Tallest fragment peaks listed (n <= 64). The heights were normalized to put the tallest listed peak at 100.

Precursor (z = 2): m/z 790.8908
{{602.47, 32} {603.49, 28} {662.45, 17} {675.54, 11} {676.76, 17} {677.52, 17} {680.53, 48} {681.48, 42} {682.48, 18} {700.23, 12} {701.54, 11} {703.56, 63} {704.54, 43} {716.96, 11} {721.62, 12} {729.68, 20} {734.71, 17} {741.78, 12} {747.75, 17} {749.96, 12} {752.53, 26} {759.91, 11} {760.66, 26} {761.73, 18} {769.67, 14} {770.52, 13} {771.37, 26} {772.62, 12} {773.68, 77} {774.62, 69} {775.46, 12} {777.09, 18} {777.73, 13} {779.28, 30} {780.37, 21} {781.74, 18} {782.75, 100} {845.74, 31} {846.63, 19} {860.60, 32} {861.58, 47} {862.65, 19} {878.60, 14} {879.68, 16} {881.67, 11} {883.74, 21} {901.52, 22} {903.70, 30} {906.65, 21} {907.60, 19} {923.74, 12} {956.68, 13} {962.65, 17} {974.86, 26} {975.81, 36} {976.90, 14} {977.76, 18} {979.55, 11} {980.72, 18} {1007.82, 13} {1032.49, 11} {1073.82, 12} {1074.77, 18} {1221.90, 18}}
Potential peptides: {"NM(+15.99)VFVATVTPQDSR": "90%"}
PTMs: oxidation on M2
Elemental formula: C67H109N19O23S
Calculated monoisotopic mass: 1579.7664 Da
Intensity explained: 16%
Cleavages seen: 5 of 13
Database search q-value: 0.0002
Peak identities:
m/z 703.56: y6
m/z 860.60: b8-H2O
m/z 602.47: y5
m/z 903.70: y8
m/z 974.86: y9
m/z 962.65: b9-NH3
m/z 878.60: b8
m/z 1073.82: y10
m/z 979.55: b9

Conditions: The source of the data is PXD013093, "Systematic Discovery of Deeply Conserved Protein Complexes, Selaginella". Source species: Selaginella moellendorffii. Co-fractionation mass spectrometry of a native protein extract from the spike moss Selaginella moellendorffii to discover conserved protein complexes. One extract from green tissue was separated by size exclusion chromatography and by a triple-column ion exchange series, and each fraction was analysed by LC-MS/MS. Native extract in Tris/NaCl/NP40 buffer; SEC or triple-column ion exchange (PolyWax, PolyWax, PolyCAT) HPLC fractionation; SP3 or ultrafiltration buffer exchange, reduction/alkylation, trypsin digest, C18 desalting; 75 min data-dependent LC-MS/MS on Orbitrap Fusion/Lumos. The sample: run type: fraction series; material: green tissue; extract: native protein extract, size exclusion chromatography; fraction: SEC fraction 06. Enzyme used for proteolysis: trypsin. Which instrument? Orbitrap Fusion Lumos. Fragment tolerance: 0.5 m/z.